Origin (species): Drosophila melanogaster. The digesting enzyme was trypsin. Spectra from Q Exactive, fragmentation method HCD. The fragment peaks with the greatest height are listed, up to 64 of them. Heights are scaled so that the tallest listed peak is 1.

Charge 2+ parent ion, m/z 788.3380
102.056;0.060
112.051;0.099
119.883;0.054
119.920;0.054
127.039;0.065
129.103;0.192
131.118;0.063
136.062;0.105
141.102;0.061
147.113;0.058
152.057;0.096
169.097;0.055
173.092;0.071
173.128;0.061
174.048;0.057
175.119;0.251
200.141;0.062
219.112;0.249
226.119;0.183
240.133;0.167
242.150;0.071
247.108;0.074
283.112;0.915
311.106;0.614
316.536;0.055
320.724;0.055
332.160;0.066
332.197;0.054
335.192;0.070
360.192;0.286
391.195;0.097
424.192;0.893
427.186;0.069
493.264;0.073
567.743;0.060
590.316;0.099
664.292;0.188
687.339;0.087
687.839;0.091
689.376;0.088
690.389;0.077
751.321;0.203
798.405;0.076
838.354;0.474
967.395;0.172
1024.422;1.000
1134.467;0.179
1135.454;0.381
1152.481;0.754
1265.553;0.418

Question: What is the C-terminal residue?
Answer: Arginine, R.

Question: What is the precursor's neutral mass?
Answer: 1574.661 Da, calculated as (m/z − 1.00728) × 2.

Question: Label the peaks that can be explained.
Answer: 175.12 = y1+; 391.20 = y3+; 664.29 = y6+; 751.32 = y7+; 838.35 = y8+; 967.40 = y9+; 1024.42 = y10+; 1152.48 = y11+; 1265.55 = y12+; 311.11 = b2+; 424.19 = b3+; 1134.47 = y11-H2O+; 1135.45 = y11-NH3+; 567.74 = y11-H2O++; 247.11 = b2-CH4SO+; 360.19 = b3-CH4SO+; 283.11 = a2+; 242.15 = IQ internal; 102.06 = E immonium

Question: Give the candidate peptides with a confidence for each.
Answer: M[+15.9949]YIQGESSSGESER
Confidence in the match: 90%
Next best: -

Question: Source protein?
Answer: SD04973p (anon-WO0118547.91, Q960E4), residues 76 to 89; it is shared, with other genes numbering 1.

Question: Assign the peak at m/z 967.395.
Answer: The signal at m/z 967.395 is annotated y9+: the last 9 residues (ESSSGESER), charge 1+.

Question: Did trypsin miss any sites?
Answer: None.